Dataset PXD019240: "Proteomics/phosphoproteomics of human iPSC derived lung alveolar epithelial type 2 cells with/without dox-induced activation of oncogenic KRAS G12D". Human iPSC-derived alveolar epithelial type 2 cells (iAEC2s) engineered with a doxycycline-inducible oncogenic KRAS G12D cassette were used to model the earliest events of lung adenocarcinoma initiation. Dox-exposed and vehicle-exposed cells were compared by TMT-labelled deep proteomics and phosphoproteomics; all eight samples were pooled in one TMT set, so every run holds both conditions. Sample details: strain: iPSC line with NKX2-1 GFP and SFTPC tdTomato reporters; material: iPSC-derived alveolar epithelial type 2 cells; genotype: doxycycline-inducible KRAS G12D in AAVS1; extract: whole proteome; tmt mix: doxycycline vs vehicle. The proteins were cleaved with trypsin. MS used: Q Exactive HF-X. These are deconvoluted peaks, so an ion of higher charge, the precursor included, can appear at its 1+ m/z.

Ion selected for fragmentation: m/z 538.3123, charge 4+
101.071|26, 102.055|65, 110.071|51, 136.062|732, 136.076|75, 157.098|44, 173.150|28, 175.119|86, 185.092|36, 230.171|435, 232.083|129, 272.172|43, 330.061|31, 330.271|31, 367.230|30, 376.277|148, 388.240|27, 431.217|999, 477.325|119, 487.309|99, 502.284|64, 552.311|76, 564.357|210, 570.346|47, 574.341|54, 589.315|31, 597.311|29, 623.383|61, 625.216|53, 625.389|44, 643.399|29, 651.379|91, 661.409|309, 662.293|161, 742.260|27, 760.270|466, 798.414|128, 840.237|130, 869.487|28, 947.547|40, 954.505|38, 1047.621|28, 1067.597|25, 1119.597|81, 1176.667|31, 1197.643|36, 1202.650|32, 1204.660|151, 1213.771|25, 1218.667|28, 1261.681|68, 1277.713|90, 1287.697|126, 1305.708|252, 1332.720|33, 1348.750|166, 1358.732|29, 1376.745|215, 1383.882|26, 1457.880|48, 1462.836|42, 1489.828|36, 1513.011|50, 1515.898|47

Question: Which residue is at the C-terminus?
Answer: Lysine (K).

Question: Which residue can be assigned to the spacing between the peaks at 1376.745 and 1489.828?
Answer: Peak-to-peak difference 113.083; matches leucine or isoleucine (L/I), residue mass 113.084.

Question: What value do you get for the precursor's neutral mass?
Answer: Using (m/z − 1.00728) × 4, the mass is 2149.220 Da.

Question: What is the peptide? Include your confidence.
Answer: (tmt)-TGNSEK(tmt)ETALPSTK(tmt) 99%

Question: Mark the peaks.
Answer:
376.277 y1+ +K(tmt)
477.325 y2+ +T
564.357 y3+ +S
661.409 y4+ +P
388.240 b2+ +(tmt)-TG
502.284 b3+ +N
589.315 b4+ +S
1204.660 b7+ +EK(tmt)E
1305.708 b8+ +T
1376.745 b9+ +A
1489.828 b10+ +L
643.399 y4-H2O+
1287.697 b8-H2O+
1358.732 b9-H2O+
1176.667 a7+
1277.713 a8+
1348.750 a9+
574.341 int SEK(tmt)
102.055 imm E
230.171 intact tag

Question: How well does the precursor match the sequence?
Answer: Expected m/z 538.3123; deviation +0.1 ppm.

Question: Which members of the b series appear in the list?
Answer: b2, b3, b4, b7, b8, b9 and b10.

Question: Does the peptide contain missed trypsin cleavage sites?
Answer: Uncut after K6; total 1.

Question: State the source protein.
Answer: Pre-mRNA 3'-end-processing factor FIP1 (FIP1L1, Q6UN15), residues 241 to 254.